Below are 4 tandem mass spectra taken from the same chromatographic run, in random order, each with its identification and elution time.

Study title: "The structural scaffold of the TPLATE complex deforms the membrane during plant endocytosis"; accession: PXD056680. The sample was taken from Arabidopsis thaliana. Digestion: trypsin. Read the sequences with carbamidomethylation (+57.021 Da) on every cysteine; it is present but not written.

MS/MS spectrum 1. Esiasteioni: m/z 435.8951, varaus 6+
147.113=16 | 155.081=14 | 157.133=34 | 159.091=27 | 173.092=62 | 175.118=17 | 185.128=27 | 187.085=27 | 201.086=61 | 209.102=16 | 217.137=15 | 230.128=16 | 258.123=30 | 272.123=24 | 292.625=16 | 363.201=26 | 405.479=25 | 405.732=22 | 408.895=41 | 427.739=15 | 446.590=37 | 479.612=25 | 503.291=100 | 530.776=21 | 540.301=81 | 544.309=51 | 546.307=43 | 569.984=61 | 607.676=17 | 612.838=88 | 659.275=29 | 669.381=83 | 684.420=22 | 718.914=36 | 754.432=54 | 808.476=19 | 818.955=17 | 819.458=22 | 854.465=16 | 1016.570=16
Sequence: AWQDTGMLAEAVLHAHAHGRPTLK (confidence 0.99)
Matched peaks: 147.11: y1, 157.13: int(LA-CO), 159.09: immonium W, 173.09: int(AE-CO), 185.13: int(LA), 201.09: int(AE), 209.10: int(HA), 230.13: a2, 258.12: b2, 272.12: int(AEA), 408.90: y11^3, 446.59: y12^3, 479.61: y13^3, 503.29: y14^3, 544.31: y10^2, 546.31: y15^3, 569.98: y16^3, 607.68: y17^3, 612.84: y11^2, 659.28: b6, 669.38: y12^2, 718.91: y13^2, 754.43: y14^2, 808.48: y7, 818.96: y15^2, 819.46: y15^2 iso1, 854.47: y16^2, 1016.57: y9
tR = 84.9 min

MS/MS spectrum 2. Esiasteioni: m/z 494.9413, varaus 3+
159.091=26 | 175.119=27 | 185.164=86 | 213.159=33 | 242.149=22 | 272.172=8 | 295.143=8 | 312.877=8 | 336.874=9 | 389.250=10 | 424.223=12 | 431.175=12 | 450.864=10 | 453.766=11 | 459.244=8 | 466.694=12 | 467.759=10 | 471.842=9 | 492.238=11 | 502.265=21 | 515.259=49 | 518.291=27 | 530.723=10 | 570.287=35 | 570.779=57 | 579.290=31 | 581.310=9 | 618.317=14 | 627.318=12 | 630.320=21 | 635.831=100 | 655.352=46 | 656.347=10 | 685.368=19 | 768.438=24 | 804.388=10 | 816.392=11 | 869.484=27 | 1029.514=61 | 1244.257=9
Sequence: LVLQCTLHETIR (confidence 0.99)
Matched peaks: 175.12: y1, 185.16: a2, 213.16: b2, 242.15: int(LQ), 389.25: y3, 424.22: y10^3, 515.26: y8^2, 518.29: y4, 570.29: y9-H2O^2, 570.78: y9-NH3^2, 579.29: y9^2, 627.32: y10-NH3^2, 635.83: y10^2, 655.35: y5, 685.37: y11^2, 768.44: y6, 869.48: y7, 1029.51: y8
tR = 52.6 min

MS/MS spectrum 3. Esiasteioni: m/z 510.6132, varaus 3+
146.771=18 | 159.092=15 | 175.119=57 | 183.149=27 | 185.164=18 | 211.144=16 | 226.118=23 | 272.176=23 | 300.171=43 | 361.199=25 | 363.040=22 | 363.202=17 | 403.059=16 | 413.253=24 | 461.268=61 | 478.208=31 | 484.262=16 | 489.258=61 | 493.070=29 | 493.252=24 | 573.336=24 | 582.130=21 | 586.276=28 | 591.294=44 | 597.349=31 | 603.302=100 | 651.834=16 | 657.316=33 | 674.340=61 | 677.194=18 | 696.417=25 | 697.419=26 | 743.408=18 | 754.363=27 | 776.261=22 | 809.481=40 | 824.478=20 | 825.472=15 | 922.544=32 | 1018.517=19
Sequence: LWLVSSGLANGAWR (confidence 0.99)
Matched peaks: 159.09: immonium W, 175.12: y1, 272.18: a2, 300.17: b2, 361.20: y2, 413.25: b3, 489.26: y4, 586.28: y5-NH3, 603.30: y5, 657.32: y6-NH3, 674.34: y6, 743.41: b7, 1018.52: y10
tR = 123.5 min

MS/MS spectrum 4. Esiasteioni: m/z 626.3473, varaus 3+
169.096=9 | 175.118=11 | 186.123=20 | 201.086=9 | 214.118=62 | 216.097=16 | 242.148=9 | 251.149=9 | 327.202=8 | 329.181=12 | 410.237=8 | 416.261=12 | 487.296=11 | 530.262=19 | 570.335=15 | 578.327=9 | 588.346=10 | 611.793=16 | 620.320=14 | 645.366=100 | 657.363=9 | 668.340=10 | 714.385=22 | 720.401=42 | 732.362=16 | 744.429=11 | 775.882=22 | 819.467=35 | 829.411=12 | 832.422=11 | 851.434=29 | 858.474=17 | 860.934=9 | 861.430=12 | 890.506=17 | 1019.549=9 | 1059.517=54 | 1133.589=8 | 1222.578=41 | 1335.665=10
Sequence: LHVEVAAVAENVGTAGALR (confidence 0.99)
Matched peaks: 175.12: y1, 186.12: int(NV-CO), 201.09: int(AE), 214.12: int(NV), 242.15: int(VAA), 251.15: b2, 329.18: int(VGTA), 410.24: b8^2, 416.26: y4, 487.30: y5, 570.34: y6-H2O, 578.33: b5, 588.35: y6, 645.37: y7, 720.40: b7, 744.43: y8, 819.47: b8, 858.47: y9, 890.51: b9, 1019.55: b10, 1133.59: b11
tR = 78.7 min